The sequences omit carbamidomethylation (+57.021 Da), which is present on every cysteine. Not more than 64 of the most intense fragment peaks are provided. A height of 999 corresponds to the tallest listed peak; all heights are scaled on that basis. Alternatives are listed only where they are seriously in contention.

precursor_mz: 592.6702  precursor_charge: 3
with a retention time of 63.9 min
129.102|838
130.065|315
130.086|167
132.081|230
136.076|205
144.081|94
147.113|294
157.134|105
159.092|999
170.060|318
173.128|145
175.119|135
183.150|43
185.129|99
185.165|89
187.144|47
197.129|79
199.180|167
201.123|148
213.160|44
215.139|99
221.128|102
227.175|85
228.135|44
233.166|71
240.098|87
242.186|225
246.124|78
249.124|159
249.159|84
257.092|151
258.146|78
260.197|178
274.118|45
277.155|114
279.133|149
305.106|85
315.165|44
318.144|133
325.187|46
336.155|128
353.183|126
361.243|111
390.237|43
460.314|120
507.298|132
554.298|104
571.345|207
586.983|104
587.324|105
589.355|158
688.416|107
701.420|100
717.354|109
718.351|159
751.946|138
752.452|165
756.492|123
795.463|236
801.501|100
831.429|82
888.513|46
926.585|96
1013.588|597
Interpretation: WSTFLKPDLVEVTLK 0.99
Theoretical neutral mass: 1774.9869 Da
Error: +1.0 ppm
Protein: NADP-dependent oxidoreductase domain-containing protein (PSYICH_LOCUS1266, A0A9P0CCY1)
Taxon: Psylliodes chrysocephalus
Precursor neutral mass: 1774.989 Da
Peptide ends: one end was not made by the enzyme
Peak assignments: 129.102 -> y1-H2O, 130.086 -> y1-NH3, 147.113 -> y1, 159.092 -> Imm-W, 242.186 -> y2-H2O, 246.124 -> a2, 260.197 -> y2, 274.118 -> b2, 318.144 -> int STF-H2O, 336.155 -> int STF, 361.243 -> y3, 460.314 -> y4, 507.298 -> y9²⁺, 571.345 -> y10²⁺, 589.355 -> y5, 688.416 -> y6, 701.420 -> y12²⁺, 751.946 -> y13²⁺, 752.452 -> y13²⁺+i, 795.463 -> y14²⁺, 801.501 -> y7, 1013.588 -> y9

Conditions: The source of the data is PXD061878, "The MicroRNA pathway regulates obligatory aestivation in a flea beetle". Species sampled: Psylliodes chrysocephalus. Sample conditions: material: whole body, adult females (pool of 4). The digest was prepared with trypsin. Acquired on Q Exactive with HCD.